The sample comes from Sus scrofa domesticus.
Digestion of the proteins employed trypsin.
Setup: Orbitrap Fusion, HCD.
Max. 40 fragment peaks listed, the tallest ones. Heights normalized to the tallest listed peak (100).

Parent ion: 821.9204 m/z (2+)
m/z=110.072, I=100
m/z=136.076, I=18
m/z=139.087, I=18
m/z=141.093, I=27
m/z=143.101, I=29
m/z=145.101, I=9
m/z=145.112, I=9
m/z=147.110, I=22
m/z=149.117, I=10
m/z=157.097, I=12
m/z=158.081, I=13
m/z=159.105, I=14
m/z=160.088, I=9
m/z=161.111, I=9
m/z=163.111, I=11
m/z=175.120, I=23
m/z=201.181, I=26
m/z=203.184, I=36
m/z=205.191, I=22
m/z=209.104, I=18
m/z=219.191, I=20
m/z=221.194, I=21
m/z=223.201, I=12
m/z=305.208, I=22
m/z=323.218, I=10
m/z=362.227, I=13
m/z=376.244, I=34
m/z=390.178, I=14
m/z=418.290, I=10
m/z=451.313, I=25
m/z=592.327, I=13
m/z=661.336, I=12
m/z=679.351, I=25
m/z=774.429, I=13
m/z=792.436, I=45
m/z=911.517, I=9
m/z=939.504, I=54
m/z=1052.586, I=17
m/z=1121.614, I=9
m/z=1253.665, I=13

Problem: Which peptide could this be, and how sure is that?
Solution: [+304.2054]-ASESLFISNHAY
Certainty: 0.99

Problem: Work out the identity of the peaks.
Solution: [(110.072, "imm(H)"), (136.076, "imm(Y)"), (209.104, "int. HA"), (376.244, "b1"), (390.178, "y3"), (592.327, "b3"), (661.336, "b4-H2O"), (679.351, "b4"), (774.429, "b5-H2O"), (792.436, "b5"), (939.504, "b6"), (1052.586, "b7"), (1121.614, "b8-H2O"), (1253.665, "b9")]